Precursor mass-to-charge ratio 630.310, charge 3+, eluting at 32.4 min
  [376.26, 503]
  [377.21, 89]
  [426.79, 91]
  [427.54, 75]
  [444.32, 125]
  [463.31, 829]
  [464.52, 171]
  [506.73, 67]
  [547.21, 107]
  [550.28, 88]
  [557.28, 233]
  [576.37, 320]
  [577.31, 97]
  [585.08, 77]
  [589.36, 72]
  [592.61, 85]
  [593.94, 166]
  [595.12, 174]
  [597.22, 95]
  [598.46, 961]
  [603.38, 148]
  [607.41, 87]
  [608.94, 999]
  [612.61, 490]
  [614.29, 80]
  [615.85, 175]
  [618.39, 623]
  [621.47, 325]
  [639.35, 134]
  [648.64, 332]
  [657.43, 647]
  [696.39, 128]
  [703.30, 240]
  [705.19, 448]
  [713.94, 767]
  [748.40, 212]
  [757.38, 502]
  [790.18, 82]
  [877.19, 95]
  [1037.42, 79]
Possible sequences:
- (+229.16)-SANSNSSC(+57.02)M(+15.99)ELSK(+229.16) - 0.99
Formula: C69[13C]8H131N19[15N]2O29S2
Monoisotopic mass: 1887.9072 Da
Explained intensity: 44%
Cleavages seen: 9 of 12
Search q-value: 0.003
Protein match: Phosphoribosyl pyrophosphate synthase-associated protein 2 (PRPSAP2, O60256)
Taxon: Homo sapiens
Precursor neutral mass: 1887.908 Da
Order not fixed by the main ion series: S1-S4
Annotation: y1 (376.26); y1 isotope (377.21); y5^2 (426.79); y2 (463.31); y6^2 (506.73); y7^2 (550.28); y3 (576.37); y3 isotope (577.31); b4 (589.36); b9^2 (592.61); y8^2 (593.94); b10^2 (657.43); b5 (703.30); b11^2 (713.94); b12-H2O^2 (748.40); b12^2 (757.38); b8 (1037.42)

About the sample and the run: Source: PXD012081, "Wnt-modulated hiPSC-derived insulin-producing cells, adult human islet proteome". Sample from Homo sapiens. Experimental condition: run type: fraction series; material: hiPSC-derived pancreatic endocrine cells and adult pancreatic islets (mixed in TMT pool); extract: basic pH reversed-phase peptide fraction. Enzymatic digestion was performed using trypsin. The measurements used Orbitrap Fusion as the mass spectrometer and CID for fragmentation. The fragment scans are low resolution (about ±0.5 m/z).